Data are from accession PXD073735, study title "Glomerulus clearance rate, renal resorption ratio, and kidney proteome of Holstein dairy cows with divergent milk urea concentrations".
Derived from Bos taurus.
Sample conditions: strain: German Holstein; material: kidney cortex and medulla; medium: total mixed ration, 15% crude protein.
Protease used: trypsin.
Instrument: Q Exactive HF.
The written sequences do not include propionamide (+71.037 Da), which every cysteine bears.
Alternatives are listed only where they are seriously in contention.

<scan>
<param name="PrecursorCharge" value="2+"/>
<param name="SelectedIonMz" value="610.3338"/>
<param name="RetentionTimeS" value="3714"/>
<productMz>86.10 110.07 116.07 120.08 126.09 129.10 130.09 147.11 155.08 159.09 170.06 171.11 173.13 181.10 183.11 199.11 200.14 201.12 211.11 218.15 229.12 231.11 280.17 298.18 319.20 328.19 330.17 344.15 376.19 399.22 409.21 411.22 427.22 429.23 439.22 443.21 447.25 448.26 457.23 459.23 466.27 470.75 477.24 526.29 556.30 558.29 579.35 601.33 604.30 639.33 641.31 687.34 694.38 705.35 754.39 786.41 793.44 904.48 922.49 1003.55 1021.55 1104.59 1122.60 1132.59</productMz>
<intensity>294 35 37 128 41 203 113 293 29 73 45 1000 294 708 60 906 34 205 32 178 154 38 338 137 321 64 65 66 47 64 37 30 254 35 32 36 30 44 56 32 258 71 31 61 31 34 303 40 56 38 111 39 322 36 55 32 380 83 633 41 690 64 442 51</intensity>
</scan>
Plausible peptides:
#1 PTVEVDLFTAK (99%)
PTMs: none
Matched intensity: 88%
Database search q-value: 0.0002
Cleavage: one end was not made by the enzyme
Residues whose order the peaks leave open: none
Fragment ions: 147.11 y1; 218.15 y2; 319.20 y3; 466.27 y4; 579.35 y5; 694.38 y6; 793.44 y7; 922.49 y8; 1021.55 y9; 1122.60 y10; 199.11 b2; 298.18 b3; 427.22 b4; 526.29 b5; 641.31 b6; 129.10 y1-H2O; 130.09 y1-NH3; 200.14 y2-H2O; 201.12 y2-NH3; 448.26 y4-H2O; 904.48 y8-H2O; 1003.55 y9-H2O; 1104.59 y10-H2O; 181.10 b2-H2O; 280.17 b3-H2O; 409.21 b4-H2O; 171.11 a2; 399.22 a4; 601.33 parent-H2O++; 211.11 internal VE-H2O; 229.12 internal VE; 328.19 internal VEV; 330.17 internal TVE; 344.15 internal EVD; 376.19 internal DLF; 429.23 internal TVEV; 443.21 internal VEVD; 457.23 internal EVDL; 477.24 internal DLFT; 86.10 immonium L/I; 120.08 immonium F